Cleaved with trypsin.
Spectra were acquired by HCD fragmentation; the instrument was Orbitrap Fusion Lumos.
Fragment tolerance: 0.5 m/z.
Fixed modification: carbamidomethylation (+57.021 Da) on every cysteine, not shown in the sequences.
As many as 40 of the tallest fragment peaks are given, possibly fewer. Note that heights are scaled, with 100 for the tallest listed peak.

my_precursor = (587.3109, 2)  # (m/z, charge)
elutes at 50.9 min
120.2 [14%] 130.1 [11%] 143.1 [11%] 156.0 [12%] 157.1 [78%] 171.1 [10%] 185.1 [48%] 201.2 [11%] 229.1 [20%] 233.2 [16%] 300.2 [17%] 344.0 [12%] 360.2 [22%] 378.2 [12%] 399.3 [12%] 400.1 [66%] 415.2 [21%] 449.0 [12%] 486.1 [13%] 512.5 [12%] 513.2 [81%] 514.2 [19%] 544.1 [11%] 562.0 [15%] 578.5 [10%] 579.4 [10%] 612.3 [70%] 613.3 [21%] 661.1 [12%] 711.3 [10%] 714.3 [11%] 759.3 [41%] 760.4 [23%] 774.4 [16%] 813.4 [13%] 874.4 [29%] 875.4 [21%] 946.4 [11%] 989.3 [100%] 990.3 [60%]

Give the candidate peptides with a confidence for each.
1. ALDDFVLGSAR[Label:13C(6)15N(4)], 0.99

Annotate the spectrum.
{"120.2": "immonium F", "157.1": "a2", "185.1": "y1 or b2", "300.2": "b3", "400.1": "y4", "415.2": "b4", "513.2": "y5", "514.2": "y5 iso1", "544.1": "b5-H2O", "578.5": "precursor-H2O^2", "612.3": "y6", "613.3": "y6 iso1", "661.1": "b6", "759.3": "y7", "760.4": "y7 iso1", "774.4": "b7", "813.4": "b8-H2O", "874.4": "y8", "875.4": "y8 iso1", "989.3": "y9", "990.3": "y9 iso1"}

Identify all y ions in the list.
y4, y5, y6, y7, y8 and y9.

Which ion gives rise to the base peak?
m/z 989.3 represents y9, namely the last 9 residues (DDFVLGSAR), charge 1+.

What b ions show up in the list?
b3, b4, b6 and b7.